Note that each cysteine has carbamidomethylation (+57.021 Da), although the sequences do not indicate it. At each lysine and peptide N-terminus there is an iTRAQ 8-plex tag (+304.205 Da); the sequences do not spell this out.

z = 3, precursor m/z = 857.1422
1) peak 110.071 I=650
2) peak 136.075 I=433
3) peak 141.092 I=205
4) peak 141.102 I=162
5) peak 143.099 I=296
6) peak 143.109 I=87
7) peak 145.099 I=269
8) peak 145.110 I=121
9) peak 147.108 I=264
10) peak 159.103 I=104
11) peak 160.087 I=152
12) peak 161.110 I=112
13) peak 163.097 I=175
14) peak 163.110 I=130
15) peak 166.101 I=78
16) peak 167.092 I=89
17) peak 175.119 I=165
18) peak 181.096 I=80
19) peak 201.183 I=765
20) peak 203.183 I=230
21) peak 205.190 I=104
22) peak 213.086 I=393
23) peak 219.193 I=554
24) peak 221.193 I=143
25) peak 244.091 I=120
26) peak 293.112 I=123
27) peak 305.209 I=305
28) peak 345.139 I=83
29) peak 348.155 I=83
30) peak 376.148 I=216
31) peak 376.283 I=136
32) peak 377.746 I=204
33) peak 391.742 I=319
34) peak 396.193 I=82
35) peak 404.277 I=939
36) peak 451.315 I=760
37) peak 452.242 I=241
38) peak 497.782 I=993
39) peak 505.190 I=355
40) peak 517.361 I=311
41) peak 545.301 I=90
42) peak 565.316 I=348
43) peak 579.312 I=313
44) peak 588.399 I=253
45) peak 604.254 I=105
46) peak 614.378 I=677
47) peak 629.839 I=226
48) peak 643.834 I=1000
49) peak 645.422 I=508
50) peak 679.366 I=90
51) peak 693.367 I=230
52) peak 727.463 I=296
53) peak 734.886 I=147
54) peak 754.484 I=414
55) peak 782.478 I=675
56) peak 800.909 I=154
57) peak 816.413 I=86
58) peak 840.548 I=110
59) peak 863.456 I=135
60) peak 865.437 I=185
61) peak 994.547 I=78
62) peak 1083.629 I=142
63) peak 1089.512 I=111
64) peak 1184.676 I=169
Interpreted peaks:
451.32,y1 +K
614.38,y2 +Y
727.46,y3 +I
840.55,y4 +I
1083.63,y7 +GGE
1184.68,y8 +T
404.28,b1 +V
517.36,b2 +I
588.40,b3 +A
645.42,b4 +G
782.48,b5 +H
391.74,b5++
994.55,b7 +PD
497.78,b7++
579.31,b8++ +Y
643.83,b9++ +E
693.37,b10++ +V
800.91,b13++ +TGG
865.44,b14++ +E
734.89,b11-H2O++
376.28,a1
754.48,a5
213.09,internal-PD
244.09,internal-GGE
293.11,internal-YE
345.14,internal-TGGE
376.15,internal-PDY
505.19,internal-PDYE
604.25,internal-PDYEV
110.07,imm. H
136.08,imm. Y
305.21,intact tag
ID: VIAGHPDYEVTGGEIIYK (confident, 99%)
Modified residues: only the fixed ones
Theoretical neutral mass: 2568.4049 Da
Precursor error: -0.1 ppm
Organism: Microcystis aeruginosa
Observed mass: 2568.405 Da
Stretches of unproven order: P6-D7

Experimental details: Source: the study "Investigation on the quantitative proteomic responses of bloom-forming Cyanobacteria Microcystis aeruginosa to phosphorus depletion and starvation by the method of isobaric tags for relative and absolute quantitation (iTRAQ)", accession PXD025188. Sample species: Microcystis aeruginosa. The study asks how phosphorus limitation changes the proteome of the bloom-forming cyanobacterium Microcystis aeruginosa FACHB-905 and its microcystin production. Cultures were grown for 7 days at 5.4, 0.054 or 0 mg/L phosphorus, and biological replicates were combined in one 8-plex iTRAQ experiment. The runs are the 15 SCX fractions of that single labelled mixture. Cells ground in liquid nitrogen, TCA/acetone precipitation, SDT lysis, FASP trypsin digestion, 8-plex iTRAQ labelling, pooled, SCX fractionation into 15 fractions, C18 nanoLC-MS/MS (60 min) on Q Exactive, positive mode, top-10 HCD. Recorded for this sample: strain: FACHB-905; material: cells; medium: BG-11 with varied phosphorus; time: 7 days; mixed conditions: phosphorus 5.4 mg/L (2 replicates), 0.054 mg/L (3 replicates), 0 mg/L (3 replicates); fraction: SCX fraction 10. Peptides were generated by digestion with trypsin. Instrument: Q Exactive HF (fragmentation by HCD).